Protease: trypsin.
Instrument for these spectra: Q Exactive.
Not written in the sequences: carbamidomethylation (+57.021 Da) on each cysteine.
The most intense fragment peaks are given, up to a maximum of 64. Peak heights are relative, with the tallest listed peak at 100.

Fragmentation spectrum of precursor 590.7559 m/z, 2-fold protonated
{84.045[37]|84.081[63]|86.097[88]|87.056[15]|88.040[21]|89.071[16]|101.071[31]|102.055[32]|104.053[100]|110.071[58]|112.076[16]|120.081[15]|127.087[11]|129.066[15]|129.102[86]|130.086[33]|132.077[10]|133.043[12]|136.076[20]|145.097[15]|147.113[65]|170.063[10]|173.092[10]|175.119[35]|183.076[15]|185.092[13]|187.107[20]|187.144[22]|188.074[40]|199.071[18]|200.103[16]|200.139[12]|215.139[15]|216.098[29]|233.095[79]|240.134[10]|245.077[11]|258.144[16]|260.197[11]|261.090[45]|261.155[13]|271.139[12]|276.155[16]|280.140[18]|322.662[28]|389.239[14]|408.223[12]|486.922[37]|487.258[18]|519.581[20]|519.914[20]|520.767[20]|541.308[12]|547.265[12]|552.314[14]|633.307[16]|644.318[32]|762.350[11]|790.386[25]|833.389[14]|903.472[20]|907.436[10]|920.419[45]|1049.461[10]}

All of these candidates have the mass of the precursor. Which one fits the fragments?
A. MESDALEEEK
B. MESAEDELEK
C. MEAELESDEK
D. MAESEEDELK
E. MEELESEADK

MESAEDELEK, choice B. b and y ions with a match: 6 for A, 9 for B, 5 for C, 6 for D and 4 for E.

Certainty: 0.99
Ions assigned:
84.045: imm. E-H2O
84.081: imm. K-NH3
86.097: imm. L/I
88.040: imm. D
102.055: imm. E
104.053: imm. M
129.102: y1-H2O
130.086: y1-NH3
147.113: y1
233.095: a2
258.144: y2-H2O
261.090: b2
276.155: y2
389.239: y3
633.307: y5
762.350: y6
833.389: y7
920.419: y8
1049.461: y9